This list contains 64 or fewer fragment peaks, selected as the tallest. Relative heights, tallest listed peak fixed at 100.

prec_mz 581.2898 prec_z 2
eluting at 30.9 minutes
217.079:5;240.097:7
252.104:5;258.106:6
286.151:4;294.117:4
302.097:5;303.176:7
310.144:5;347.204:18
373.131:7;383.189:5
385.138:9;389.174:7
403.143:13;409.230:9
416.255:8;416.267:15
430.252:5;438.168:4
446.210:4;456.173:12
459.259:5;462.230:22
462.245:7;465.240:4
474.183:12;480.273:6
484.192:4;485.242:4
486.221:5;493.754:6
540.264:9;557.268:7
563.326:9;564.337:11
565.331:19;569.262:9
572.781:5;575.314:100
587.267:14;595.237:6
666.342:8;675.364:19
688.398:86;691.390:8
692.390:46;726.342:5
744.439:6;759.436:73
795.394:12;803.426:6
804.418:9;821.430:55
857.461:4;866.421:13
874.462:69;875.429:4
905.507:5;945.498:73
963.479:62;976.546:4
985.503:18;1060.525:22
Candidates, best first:
  TDADALLDTAR (very strong, 99%)
PTMs: none
Elemental formula: C47H80N14O20
Monoisotopic mass: 1160.5673 Da
Error: -2.0 ppm
Share of listed intensity explained: 53%
Cleavages seen: 8 of 10
Fragment matches:
y3: 347.204
y4: 462.230
y5: 575.314
y6: 688.398
y7: 759.436
y8: 874.462
y9: 945.498
y10: 1060.525
b2: 217.079
b4: 403.143
b5: 474.183
b6: 587.267
b4-H2O: 385.138
b5-H2O: 456.173
b6-H2O: 569.262
parent-NH3++: 572.781
ADA internal: 258.106
DAD internal: 302.097

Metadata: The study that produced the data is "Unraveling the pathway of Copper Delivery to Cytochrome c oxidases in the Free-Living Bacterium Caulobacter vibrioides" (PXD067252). This sample is of Caulobacter vibrioides NA1000 origin. Protease for the digest: trypsin. Run on timsTOF Pro.